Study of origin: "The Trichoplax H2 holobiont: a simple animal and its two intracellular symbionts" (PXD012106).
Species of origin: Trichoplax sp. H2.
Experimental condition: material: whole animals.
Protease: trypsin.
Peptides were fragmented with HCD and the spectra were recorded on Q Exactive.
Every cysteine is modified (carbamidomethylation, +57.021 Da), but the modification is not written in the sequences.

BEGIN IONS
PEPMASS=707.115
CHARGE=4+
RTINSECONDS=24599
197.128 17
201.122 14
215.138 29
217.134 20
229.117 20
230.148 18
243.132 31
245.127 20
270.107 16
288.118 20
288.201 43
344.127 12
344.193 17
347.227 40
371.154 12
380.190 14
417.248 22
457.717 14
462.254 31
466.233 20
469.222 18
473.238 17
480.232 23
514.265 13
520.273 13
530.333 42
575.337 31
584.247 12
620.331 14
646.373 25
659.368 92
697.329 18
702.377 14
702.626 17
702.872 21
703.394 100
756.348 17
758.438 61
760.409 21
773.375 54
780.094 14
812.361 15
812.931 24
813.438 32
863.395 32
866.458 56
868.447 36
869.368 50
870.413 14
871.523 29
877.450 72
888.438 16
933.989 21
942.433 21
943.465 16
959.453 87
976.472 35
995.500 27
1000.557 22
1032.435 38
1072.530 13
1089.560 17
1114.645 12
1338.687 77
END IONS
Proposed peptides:
#1 KSSNLENWIEGTKPFVEYGAIDSLK | 99%
Calculated monoisotopic mass: 2824.4283 Da
Explained intensity: 55%
Bond coverage: 12 of 24
Source protein: Alpha-actinin (TRIADDRAFT_37811, B3S0V2)
Location: 398-422
Neutral mass: 2824.431 Da
Residues the ladder does not order: K1-N7, G11-K13, P14-V16, S23-K25
Assignments:
  347.23 y3
  462.25 y4
  575.34 y5
  646.37 y6
  703.39 y7
  866.46 y8
  995.50 y9
  1338.69 y12
  812.93 y15^2
  877.45 y16^2
  933.99 y17^2
  773.38 b7
  959.45 b8
  480.23 b8^2
  1072.53 b9
  868.45 y16-H2O^2
  756.35 b7-NH3
  942.43 b8-NH3
  201.12 int SL
  215.14 int LE-CO
  217.13 int PF-CO
  229.12 int VE
  230.15 int TK
  243.13 int LE
  245.13 int PF
  270.11 int EGT-H2O
  288.12 int EGT
  344.19 int PFV
  473.24 int PFVE
  813.44 y15^2 13C